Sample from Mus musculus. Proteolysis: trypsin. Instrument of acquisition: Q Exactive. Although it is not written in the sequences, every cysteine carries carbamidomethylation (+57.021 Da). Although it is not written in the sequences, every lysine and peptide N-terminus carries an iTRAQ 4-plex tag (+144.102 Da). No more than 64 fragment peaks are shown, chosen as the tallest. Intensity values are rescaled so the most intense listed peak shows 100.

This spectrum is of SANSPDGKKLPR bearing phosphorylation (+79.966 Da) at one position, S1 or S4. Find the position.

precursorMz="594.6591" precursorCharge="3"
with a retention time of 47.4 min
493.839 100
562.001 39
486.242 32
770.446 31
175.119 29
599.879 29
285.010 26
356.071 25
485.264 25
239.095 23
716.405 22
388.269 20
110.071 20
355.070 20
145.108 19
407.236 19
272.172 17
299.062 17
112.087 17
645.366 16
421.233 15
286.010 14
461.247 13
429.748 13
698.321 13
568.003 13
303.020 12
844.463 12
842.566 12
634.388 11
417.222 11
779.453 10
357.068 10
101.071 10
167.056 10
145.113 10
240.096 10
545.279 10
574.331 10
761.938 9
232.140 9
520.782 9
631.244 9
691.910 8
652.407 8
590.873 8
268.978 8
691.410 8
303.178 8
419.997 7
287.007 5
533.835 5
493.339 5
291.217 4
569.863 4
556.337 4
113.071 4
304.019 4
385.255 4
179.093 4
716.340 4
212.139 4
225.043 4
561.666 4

It is on S4, making the peptide SANS(ph)PDGKKLPR. Agreement with b1 at 232.140, b2 at 303.178 and b3 at 417.222 is found for S4 but not for S1.

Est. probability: 99%
Explained peaks: 493.839 y6++; 562.001 parent-H3PO4+++; 486.242 b4-H3PO4; 175.119 y1; 599.879 y8++; 145.108 intact tag; 272.172 y2; 112.087 immonium R-NH3; 698.321 b6-H3PO4; 634.388 y9-H3PO4++; 417.222 b3; 232.140 b1; 691.910 y10-H3PO4++ isotope; 590.873 y8-H2O++; 691.410 y10-H3PO4++; 303.178 b2; 385.255 y3